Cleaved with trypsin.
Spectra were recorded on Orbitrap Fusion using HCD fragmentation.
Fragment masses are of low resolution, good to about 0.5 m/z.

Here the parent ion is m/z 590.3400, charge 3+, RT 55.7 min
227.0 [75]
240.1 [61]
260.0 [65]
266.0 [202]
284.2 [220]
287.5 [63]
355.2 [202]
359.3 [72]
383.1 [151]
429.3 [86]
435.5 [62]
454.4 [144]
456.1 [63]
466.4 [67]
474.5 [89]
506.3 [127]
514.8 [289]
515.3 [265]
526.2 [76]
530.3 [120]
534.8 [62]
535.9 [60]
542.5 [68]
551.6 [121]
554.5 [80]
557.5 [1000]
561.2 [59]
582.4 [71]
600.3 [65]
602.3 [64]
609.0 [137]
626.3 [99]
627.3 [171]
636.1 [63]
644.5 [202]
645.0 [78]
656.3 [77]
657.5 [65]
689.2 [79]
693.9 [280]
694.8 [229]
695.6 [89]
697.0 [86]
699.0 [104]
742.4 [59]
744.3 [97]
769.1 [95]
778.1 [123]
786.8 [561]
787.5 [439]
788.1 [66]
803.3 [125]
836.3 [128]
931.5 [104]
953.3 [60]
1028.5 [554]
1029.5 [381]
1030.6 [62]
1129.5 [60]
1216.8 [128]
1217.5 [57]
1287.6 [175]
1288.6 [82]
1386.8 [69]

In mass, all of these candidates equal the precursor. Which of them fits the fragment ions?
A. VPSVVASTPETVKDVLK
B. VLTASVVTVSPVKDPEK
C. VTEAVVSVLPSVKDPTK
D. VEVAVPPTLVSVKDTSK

A
Count of matched b and y ions: 18 for A, 2 for B, 1 for C and 2 for D.

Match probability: 0.99
What each peak is: 260.0 is y2, 284.2 is b3, 359.3 is y3, 383.1 is b4, 466.4 is y8^2+, 514.8 is y9^2+, 534.8 is b11^2+, 557.5 is y16^3+, 602.3 is y5, 609.0 is y11^2+, 644.5 is y12^2+, 693.9 is y13^2+, 697.0 is b14-18^2+, 778.1 is y15-18^2+, 786.8 is y15^2+, 931.5 is y8, 1028.5 is y9, 1029.5 is y9 isotope, 1129.5 is y10, 1287.6 is y12, 1288.6 is y12 isotope, 1386.8 is y13